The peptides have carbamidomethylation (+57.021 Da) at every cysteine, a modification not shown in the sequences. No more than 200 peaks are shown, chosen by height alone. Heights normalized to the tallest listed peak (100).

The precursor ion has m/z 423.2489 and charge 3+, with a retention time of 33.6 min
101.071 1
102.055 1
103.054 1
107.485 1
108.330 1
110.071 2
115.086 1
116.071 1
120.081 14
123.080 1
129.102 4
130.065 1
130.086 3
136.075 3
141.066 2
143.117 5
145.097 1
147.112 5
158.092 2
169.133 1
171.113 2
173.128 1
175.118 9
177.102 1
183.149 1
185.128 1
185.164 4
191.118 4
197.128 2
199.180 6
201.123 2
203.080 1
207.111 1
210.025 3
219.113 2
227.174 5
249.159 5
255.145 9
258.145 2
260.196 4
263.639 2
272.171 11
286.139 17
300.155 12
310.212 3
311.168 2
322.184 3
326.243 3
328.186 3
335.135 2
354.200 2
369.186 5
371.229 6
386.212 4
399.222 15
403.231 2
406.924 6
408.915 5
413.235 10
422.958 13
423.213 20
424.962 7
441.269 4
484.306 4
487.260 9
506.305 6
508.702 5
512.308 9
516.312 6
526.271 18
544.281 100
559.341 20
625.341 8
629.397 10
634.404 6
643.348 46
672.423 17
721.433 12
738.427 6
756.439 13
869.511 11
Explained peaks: 175.12 (y1); 272.17 (y2); 386.21 (y3); 487.26 (y4); 544.28 (y5); 643.35 (y6); 756.44 (y7); 869.51 (y8); 286.14 (b3); 399.22 (b4); 512.31 (b5); 158.09 (y1-NH3); 255.15 (y2-NH3); 369.19 (y3-NH3); 526.27 (y5-H2O); 263.64 (y5-H2O²⁺); 625.34 (y6-H2O); 738.43 (y7-H2O); 258.15 (a3); 371.23 (a4); 199.18 (int IL-CO); 227.17 (int IL); 326.24 (int VIL); 328.19 (int DVI); 441.27 (int DVIL)
First choice: ADVILLVGTNPR [high, 99%]
Modified residues: none | Precursor error: -3.7 ppm | Explained intensity: 56% | Bonds covered: 9 of 11 | Protein match: 4Fe-4S Mo/W bis-MGD-type domain-containing protein (PPAR00522_LOCUS2517, A0A7S0YAQ0) | Location: 131-142 | Measured neutral mass: 1266.725 Da

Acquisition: The sample material stems from Polytomella sp. SAG 198.80. Sample conditions: strain: SAG 198.80; material: cells; medium: HBP medium with butyrate (1 gC/L); time: exponential growth phase. Protein digestion was performed with trypsin. Acquisition was done on Q Exactive HF.